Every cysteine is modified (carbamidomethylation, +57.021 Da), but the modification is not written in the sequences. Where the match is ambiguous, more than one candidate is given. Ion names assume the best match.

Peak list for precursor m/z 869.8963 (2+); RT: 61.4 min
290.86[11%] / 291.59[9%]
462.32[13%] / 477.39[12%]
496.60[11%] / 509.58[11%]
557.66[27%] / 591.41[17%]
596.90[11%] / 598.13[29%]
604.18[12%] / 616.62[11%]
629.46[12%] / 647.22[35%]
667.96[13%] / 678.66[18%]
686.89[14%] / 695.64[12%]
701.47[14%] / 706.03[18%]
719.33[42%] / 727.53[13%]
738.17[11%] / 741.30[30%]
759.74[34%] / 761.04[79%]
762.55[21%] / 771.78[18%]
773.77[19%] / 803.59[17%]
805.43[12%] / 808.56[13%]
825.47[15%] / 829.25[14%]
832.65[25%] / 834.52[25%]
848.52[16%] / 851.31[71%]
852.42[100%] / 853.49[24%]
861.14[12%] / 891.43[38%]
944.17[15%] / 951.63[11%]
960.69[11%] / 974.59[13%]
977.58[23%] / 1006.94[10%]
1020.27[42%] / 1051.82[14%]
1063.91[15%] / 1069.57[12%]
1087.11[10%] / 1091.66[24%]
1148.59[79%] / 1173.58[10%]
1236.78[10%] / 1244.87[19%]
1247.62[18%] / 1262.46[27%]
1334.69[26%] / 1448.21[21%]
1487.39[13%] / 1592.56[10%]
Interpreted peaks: 477.39: y4 | 647.22: y6 +GL | 762.55: y7 +N(deam) | 891.43: y8 +E | 1020.27: y9 +E | 1091.66: y10 +A | 1148.59: y11 +G | 1334.69: y12 +W | 667.96: y12++ | 761.04: y13++ +W | 591.41: b4 | 719.33: b6 +GA | 848.52: b7 +E | 977.58: b8 +E | 1262.46: b11 +N(deam)GL | 1592.56: b14 +WGS | 701.47: b6-H2O | 861.14: precursor-H2O++
Best match: FAWWGAEEN(deam)GLWGSK
P(correct): 99%
Modifications: deamidation on N9
Molecular formula: C83H107N19O23
Calculated monoisotopic mass: 1737.7787 Da
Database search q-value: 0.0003

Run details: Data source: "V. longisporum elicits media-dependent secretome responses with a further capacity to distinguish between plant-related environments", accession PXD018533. This one is from Verticillium longisporum. Sample details: strain: Vl43; material: culture supernatant (exoproteome); medium: simulated xylem medium; time: 4 days in test medium after 4 days pre-culture. Protease used: trypsin. These are CID spectra acquired on LTQ Orbitrap Velos. Fragment m/z values are accurate only to about 0.5.